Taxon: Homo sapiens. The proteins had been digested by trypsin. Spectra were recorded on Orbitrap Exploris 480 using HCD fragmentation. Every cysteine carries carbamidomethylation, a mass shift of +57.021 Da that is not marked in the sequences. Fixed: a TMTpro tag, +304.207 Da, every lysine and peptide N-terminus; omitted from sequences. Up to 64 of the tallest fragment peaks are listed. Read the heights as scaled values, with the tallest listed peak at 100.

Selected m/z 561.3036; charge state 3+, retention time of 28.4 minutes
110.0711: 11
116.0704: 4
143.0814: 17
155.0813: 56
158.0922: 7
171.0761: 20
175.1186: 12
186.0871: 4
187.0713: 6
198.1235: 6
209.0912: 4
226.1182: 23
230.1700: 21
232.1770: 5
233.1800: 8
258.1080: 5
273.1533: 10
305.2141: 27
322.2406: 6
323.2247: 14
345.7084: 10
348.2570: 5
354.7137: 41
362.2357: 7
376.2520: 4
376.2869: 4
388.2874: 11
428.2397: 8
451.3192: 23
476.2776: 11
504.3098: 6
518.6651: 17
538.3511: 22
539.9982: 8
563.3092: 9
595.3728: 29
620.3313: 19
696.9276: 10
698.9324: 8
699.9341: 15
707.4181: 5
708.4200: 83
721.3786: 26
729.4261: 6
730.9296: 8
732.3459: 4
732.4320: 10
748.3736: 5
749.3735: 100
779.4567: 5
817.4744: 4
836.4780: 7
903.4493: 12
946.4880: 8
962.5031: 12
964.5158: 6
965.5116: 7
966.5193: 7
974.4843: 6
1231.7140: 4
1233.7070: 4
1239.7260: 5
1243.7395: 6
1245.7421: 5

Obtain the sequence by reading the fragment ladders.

Precursor neutral mass is 1680.889 Da (m/z 561.3036, charge state 3+).

Reading from the C-terminal end, the y series starts at water plus a proton (19.018):
y1 451.3192: +432.3014 = K(+304.21)
y2 538.3511: +87.0319 = S
y3 595.3728: +57.0217 = G
y4 708.4200: +113.0472 = P(+15.99)
y5 779.4567: +71.0367 = A
y6 836.4780: +57.0213 = G
Beyond the last y ion, up to the whole peptide (MH+): 845.42 = residues left unassigned

b series, reading in from the N-terminus, initial value a proton (1.007):
b1 362.2357: +361.2284 = G with the terminal +304.21
b2 476.2776: +114.0419 = N
b3 563.3092: +87.0316 = S
b4 620.3313: +57.0221 = G
b5 749.3735: +129.0422 = E
b7 903.4493: +154.0758 = a gap that could be G + P
b8 974.4843: +71.0350 = A

b 749.3735 plus y 836.4780 differs from the neutral mass plus two protons by 97.05 = P

GNSGEPGAP(ox)GSK is the matched peptide, and its calculated mass is 1680.893 Da.

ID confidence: 90%
Marked peaks:
143.0814	int P(ox)G-CO
155.0813	int PG
171.0761	int P(ox)G
187.0713	int GE
226.1182	int PGA
258.1080	int P(ox)GS
305.2141	cleaved tag
345.7084	y4-H2O^2
354.7137	y4^2
362.2357	b1
451.3192	y1
476.2776	b2
538.3511	y2
563.3092	b3
595.3728	y3
620.3313	b4
708.4200	y4
721.3786	a5
732.3459	b5-NH3
749.3735	b5
779.4567	y5
836.4780	y6
903.4493	b7
946.4880	a8
974.4843	b8